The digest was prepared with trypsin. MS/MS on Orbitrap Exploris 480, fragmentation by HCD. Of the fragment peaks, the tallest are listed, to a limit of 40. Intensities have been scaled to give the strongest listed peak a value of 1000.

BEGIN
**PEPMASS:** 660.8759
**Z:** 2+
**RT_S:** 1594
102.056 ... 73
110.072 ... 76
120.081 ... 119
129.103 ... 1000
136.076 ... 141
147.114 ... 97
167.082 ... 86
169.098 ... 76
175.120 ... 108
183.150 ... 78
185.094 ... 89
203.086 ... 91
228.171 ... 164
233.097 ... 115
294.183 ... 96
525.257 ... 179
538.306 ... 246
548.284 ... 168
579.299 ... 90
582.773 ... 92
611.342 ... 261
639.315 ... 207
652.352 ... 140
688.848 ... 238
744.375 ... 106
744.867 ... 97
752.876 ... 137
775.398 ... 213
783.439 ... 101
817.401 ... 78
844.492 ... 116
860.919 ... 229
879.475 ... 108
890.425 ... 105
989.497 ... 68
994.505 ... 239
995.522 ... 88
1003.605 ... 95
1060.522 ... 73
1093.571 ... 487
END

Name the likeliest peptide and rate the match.
1) VKVDNLNPFFK (0.99)

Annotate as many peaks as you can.
y1 +K 147.114, y2 +F 294.183, y4 +PF 538.306, y5 +N 652.352, y7 +NL 879.475, y8 +D 994.505, y9 +V 1093.571, y10 2+ +K 611.342, b2 +VK 228.171, b7 783.439, y1-H2O 129.103, b10-NH3 2+ 579.299, immonium F 120.081

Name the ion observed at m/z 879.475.
m/z 879.475 is labelled y7, which refers to the last 7 residues (NLNPFFK), charge 1+.

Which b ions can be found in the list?
b2 and b7.